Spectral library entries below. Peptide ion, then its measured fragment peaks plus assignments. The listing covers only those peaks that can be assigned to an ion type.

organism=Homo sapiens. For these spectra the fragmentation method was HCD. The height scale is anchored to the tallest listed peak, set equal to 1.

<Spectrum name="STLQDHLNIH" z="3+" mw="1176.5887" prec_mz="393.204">
<mass>859.415 748.375 633.349 546.287 545.787 496.291 495.263 494.237 480.220 478.280 438.723 430.209 429.715 387.201 383.203 381.153 374.690 366.177 365.194 357.177 317.177 269.161 253.093 244.094 242.151 189.087 171.077 161.092 156.077 110.072</mass>
<h>0.038 0.240 0.135 0.119 0.109 0.210 0.636 0.039 0.102 0.040 0.141 0.511 0.259 0.080 0.191 0.037 0.140 0.093 0.036 0.048 0.133 0.112 0.075 0.043 0.101 0.253 0.032 0.417 1.000 0.546</h>
<annotation>"y7-NH3" "y6" "y5" "y9^2 isotope" "y9^2" "y4" "y8^2" "internal-LQDH" "internal-DHLN" "y4-H2O" "y7^2" "y7-NH3^2" "y7-H2O^2" "precursor-H2O^3" "y3" "internal-QDH" "y6^2" "y3-NH3" "y3-H2O" "internal-LQD" "y5^2" "y2" "internal-DH" "internal-QD" "internal-LQ" "b2" "b2-H2O" "a2" "y1" "H immonium"</annotation>
</Spectrum>
Confidence: confident

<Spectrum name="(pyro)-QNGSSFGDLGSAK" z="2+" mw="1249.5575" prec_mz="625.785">
<mass>881.440 863.430 794.405 647.337 629.324 590.316 475.288 457.276 439.155 407.159 370.136 362.203 353.113 352.125 344.194 320.126 305.183 283.104 266.076 265.093 255.109 226.083 218.150 209.056 208.072 200.140 147.113 130.087 129.102 120.081</mass>
<h>0.182 0.030 0.480 1.000 0.067 0.182 0.581 0.053 0.122 0.027 0.128 0.310 0.068 0.245 0.086 0.028 0.137 0.331 0.027 0.109 0.072 0.446 0.135 0.072 0.073 0.028 0.141 0.078 0.126 0.096</h>
<annotation>"y9" "y9-H2O" "y8" "y7" "y7-H2O" "y6" "y5" "y5-H2O" "b5-H2O" "internal-SFGD" "b4" "y4" "b4-NH3" "b4-H2O" "y4-H2O" "internal-FGD" "y3" "b3" "b3-NH3" "b3-H2O" "a3" "b2" "y2" "b2-NH3" "b2-H2O" "y2-H2O" "y1" "y1-NH3" "y1-H2O" "F immonium"</annotation>
</Spectrum>
Confidence: confident

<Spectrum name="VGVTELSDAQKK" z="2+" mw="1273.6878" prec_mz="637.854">
<mass>1175.638 1019.542 1002.516 1001.534 918.494 900.484 789.451 771.441 676.366 658.353 628.850 589.334 588.320 581.336 579.315 559.810 510.276 501.274 486.260 474.306 468.247 459.751 450.743 403.268 402.164 395.228 387.189 386.244 385.257 357.215 344.184 339.205 330.168 312.157 275.209 274.104 258.146 257.197 257.163 256.167 240.135 231.099 213.088 203.104 201.124 200.104 183.114 173.129 157.098 147.114 130.087 129.103</mass>
<h>0.088 1.000 0.055 0.090 0.531 0.174 0.992 0.080 0.968 0.047 0.073 0.269 0.200 0.053 0.071 0.139 0.375 0.070 0.065 0.452 0.086 0.053 0.057 0.085 0.114 0.054 0.165 0.058 0.059 0.097 0.097 0.150 0.070 0.094 0.232 0.074 0.179 0.062 0.060 0.137 0.315 0.304 0.075 0.147 0.188 0.090 0.098 0.072 0.231 0.140 0.095 0.380</h>
<annotation>"y11" "y9" "y9-NH3" "y9-H2O" "y8" "y8-H2O" "y7" "y7-H2O" "y6" "y6-H2O" "precursor-H2O^2" "y5" "y11^2" "b6-H2O" "y11-H2O^2" "y10^2" "y9^2" "y9-H2O^2" "b5" "y4" "b5-H2O" "y8^2" "y8-H2O^2" "y3" "internal-SDAQ" "y7^2" "internal-GVTE" "y3-NH3" "y3-H2O" "b4" "internal-TEL" "b4-H2O" "internal-VTE" "internal-VTE-H2O" "y2" "internal-SDA" "internal-GVT" "y2-H2O" "internal-QK" "b3" "internal-GVT-H2O" "internal-TE" "internal-TE-H2O" "internal-TE-CO" "internal-VT" "internal-AQ" "internal-VT-H2O" "internal-VT-CO" "b2" "y1" "y1-NH3" "a2"</annotation>
</Spectrum>
Confidence: confident

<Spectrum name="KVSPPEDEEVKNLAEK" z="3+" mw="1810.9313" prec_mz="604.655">
<mass>1400.706 1303.659 1174.611 930.534 801.489 792.890 753.386 749.380 740.880 740.375 702.421 700.852 638.354 574.322 521.284 439.185 401.246 347.195 342.134 315.206 311.173 276.158 258.145 228.172 211.146 147.114 130.087 129.103</mass>
<h>0.161 0.056 0.060 0.067 0.061 0.160 0.066 0.605 0.091 0.060 0.153 0.177 0.066 0.110 0.064 0.125 0.081 0.093 0.039 0.068 0.060 0.066 0.118 0.074 0.064 0.183 0.144 1.000</h>
<annotation>"y12" "y11" "y10" "y8" "y7" "y14^2" "b7" "y13^2" "y13-NH3^2" "y13-H2O^2" "y6" "y12^2" "b6" "y5" "y9-H2O^2" "internal-PPED" "y7^2" "y3" "internal-PED" "b3" "b6-NH3^2" "y2" "y2-H2O" "b2" "b2-NH3" "y1" "y1-NH3" "y1-H2O"</annotation>
</Spectrum>
Confidence: confident